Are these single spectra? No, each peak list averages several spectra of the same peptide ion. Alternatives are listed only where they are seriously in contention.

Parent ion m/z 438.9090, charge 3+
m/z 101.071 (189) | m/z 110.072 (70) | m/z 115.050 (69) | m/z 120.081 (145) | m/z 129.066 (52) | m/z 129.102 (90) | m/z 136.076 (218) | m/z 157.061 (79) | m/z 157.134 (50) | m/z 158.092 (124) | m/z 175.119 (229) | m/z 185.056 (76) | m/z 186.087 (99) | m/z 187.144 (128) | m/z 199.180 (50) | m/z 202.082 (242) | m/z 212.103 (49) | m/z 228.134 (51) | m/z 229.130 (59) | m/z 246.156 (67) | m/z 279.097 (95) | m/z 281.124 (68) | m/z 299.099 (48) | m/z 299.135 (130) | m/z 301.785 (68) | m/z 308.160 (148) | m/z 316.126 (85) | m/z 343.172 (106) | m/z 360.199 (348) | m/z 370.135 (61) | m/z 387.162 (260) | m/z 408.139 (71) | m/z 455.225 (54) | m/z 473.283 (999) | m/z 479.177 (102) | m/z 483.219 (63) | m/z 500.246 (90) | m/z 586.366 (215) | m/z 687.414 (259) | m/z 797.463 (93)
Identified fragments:
473.283: y4+
360.199: y3+
387.162: b4+
687.414: y6+
202.082: b2+
175.119: y1+
586.366: y5+
101.071: immonium Q
158.092: y1-NH3+
343.172: y3-NH3+
186.087: NA internal
797.463: y7-H2O+
500.246: b5+
316.126: b3+
185.056: b2-NH3+
246.156: y2+
483.219: b5-NH3+
370.135: b4-NH3+
229.130: y2-NH3+
228.134: IN internal
299.099: b3-NH3+
Best candidate: SNNALQTIINAR, 99%
Mods: none
Bonds covered: 10 of 11
Source protein: Cytosine deaminase (codA, P25524)
Order taken from the database: S1-N2

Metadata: In terms of species, the sample is from Escherichia coli. The technique used to fragment the peptides was HCD.